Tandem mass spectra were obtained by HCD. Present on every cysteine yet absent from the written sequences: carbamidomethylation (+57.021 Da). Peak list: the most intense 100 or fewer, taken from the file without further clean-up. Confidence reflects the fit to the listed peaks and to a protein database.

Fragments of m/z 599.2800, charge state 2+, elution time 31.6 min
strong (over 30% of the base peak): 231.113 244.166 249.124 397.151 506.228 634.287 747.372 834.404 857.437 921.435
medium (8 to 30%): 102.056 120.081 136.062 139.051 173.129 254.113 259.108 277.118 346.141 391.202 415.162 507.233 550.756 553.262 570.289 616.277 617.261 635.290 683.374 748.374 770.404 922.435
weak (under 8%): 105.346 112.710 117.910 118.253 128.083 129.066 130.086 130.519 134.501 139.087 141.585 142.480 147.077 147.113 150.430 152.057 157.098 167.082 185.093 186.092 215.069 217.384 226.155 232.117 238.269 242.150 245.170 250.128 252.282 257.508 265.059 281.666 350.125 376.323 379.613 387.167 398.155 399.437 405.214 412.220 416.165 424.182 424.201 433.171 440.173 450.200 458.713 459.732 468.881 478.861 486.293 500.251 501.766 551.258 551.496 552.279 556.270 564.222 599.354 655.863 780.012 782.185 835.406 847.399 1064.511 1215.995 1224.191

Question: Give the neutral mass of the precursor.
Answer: Multiplying (m/z − 1.00728) by 2 gives a neutral mass of 1196.545 Da.

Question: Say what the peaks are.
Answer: 147.113 = y1 | 244.166 = y2 | 391.202 = y3 | 506.228 = y4 | 634.287 = y5 | 747.372 = y6 | 834.404 = y7 | 921.435 = y8 | 277.118 = b2 | 130.086 = y1-NH3 | 226.155 = y2-H2O | 570.289 = y5-CH4SO | 616.277 = y5-H2O | 617.261 = y5-NH3 | 683.374 = y6-CH4SO | 770.404 = y7-CH4SO | 857.437 = y8-CH4SO | 259.108 = b2-H2O | 346.141 = b3-H2O | 433.171 = b4-H2O | 102.056 = a1 | 249.124 = a2 | 242.150 = internal-LQ | 120.081 = imm F | 245.170 = y2 iso1 | 250.128 = a2 iso1 | 507.233 = y4 iso1 | 635.290 = y5 iso1 | 748.374 = y6 iso1 | 835.406 = y7 iso1 | 922.435 = y8 iso1

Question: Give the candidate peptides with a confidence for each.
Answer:
1. EFSSLQDM(ox)PK (0.99)

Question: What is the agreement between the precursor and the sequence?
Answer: Calc. m/z 599.2764, error +5.9 ppm.

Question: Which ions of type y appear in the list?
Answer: y1, y2, y3, y4, y5, y6, y7 and y8.

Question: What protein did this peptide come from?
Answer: Cell cycle and apoptosis regulator protein 2 (CCAR2, Q8N163), residues 684 to 693.

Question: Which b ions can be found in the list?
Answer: b2.